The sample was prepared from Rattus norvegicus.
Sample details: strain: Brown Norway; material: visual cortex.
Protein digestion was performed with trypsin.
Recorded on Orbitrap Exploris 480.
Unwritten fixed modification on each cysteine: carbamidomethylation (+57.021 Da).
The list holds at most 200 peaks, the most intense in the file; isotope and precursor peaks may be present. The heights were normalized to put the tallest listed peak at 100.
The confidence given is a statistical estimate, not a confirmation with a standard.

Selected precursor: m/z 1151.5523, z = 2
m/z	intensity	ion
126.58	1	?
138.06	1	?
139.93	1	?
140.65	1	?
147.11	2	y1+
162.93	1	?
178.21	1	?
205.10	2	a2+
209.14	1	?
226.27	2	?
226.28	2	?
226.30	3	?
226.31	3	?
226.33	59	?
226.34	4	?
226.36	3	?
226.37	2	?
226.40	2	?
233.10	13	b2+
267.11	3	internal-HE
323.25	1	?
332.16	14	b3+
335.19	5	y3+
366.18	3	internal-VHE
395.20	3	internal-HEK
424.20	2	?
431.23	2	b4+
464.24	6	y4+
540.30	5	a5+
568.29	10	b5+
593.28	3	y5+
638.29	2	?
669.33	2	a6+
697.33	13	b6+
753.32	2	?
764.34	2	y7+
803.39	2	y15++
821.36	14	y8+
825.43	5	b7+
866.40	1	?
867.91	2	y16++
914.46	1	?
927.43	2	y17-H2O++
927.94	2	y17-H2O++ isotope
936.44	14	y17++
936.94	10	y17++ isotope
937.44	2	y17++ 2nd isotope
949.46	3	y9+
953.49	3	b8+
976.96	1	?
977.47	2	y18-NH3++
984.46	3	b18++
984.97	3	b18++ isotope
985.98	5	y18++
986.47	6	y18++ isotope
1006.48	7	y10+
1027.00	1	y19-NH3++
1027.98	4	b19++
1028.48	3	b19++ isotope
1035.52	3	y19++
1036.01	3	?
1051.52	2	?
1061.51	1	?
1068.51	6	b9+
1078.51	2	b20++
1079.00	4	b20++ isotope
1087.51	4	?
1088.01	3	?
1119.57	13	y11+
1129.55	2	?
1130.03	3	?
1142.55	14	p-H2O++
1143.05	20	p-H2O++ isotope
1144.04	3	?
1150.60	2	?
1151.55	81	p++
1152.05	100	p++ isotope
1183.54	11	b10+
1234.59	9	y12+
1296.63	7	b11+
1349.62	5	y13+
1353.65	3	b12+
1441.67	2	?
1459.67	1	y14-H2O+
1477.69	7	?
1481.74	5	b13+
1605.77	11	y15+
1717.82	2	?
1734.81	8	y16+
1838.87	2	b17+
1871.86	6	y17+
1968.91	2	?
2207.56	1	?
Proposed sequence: TMVVHEKQDDLGKGGNEESTK 0.99
Modified residues: none | Elemental formula: C94H156N28O37S | Calculated mass: 2301.0907 Da | Error: -0.3 ppm | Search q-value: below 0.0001 | Source protein: Superoxide dismutase [Cu-Zn] (Sod1, P07632) | Residues: 117-137 | Taxon: Rattus norvegicus | Precursor neutral mass: 2301.090 Da | Stretches of unproven order: T1-M2, G15-N16